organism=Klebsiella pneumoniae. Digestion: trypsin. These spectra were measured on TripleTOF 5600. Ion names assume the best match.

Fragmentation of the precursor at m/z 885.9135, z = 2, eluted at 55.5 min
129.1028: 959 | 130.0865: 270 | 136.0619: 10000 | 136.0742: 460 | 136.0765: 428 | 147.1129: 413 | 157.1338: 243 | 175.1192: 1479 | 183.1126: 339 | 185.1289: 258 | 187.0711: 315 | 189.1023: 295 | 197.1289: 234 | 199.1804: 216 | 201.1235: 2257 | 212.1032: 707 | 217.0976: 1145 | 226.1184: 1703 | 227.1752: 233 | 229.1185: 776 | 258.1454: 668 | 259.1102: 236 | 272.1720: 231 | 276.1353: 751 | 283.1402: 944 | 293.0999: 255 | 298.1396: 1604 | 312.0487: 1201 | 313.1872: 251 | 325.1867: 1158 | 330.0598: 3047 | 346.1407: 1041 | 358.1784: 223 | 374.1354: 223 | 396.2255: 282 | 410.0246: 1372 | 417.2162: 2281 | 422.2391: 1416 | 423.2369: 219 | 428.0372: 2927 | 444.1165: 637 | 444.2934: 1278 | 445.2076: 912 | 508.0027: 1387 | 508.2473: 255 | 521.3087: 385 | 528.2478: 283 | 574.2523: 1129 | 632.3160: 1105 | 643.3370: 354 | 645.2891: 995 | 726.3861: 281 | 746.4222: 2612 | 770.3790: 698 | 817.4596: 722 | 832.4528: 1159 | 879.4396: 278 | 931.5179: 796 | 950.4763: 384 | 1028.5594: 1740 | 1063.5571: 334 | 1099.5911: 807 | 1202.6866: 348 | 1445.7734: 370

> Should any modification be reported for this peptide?
Yes, as follows: phosphorylation on S3.

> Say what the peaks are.
147.1129  y1 +K
422.2391  y3 +FQ
521.3087  y4 +V
746.4222  y6 +PQ
817.4596  y7 +A
1028.5594  y9 +PN
1099.5911  y10 +A
229.1185  b2 +DI
129.1028  y1-H2O
130.0865  y1-NH3
258.1454  y2-NH3
298.1396  b3-H3PO4
445.2076  b4-H3PO4
574.2523  b5-H3PO4
645.2891  b6-H3PO4
201.1235  a2
283.1402  int. APN
325.1867  int. PQV
396.2255  int. APQV
444.1165  int. S[+79.9663]FE

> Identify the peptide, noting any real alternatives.
DIS[+79.9663]FEAPNAPQVFQK [near certain]

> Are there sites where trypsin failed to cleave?
No, none.

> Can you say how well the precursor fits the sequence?
Compared with the calculated m/z (885.9086), the error amounts to +5.6 ppm.